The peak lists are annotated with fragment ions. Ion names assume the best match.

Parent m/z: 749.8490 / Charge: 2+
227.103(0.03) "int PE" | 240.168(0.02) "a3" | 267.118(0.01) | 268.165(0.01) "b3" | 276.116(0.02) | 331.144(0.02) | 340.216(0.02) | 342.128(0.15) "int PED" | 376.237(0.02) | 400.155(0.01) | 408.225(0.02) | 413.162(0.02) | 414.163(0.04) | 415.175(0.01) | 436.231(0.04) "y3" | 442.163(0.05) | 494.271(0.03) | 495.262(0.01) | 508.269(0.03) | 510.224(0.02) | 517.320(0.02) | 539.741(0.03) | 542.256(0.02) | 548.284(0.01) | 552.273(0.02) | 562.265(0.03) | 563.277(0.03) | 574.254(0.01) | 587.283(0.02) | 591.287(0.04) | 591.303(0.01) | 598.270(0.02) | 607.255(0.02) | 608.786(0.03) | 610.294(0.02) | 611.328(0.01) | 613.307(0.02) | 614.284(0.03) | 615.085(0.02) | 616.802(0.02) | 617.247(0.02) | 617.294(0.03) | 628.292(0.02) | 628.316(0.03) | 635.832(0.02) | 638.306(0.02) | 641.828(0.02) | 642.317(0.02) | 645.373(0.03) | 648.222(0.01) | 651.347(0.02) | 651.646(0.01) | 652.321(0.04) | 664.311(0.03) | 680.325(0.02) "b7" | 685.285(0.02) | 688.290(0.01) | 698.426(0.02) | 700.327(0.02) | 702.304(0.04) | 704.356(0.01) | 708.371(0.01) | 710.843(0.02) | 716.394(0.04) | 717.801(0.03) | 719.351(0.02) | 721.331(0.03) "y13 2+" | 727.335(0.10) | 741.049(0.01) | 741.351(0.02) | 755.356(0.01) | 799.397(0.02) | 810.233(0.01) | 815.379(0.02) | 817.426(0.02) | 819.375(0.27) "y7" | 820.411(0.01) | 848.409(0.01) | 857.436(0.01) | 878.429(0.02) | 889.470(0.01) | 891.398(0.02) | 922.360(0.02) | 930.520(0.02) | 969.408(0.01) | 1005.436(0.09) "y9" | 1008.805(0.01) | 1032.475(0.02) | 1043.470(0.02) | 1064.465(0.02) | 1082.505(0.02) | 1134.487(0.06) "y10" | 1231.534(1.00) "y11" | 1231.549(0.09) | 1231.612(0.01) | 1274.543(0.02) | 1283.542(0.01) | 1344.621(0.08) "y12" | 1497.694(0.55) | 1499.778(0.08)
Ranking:
1. GPLPEDAPGNDNFR, probability 0.99
Mods: none; Mass error: -0.9 ppm; Cleavages seen: 7 of 13; Taxon: Brucella abortus; Measured neutral mass: 1497.683 Da

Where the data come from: Biological source: Brucella abortus. Experimental condition: material: cell lysate; extract: Strep-tag affinity pull-down of MpcA (MagStrep XT beads). Cleaved with trypsin. Run on timsTOF Pro.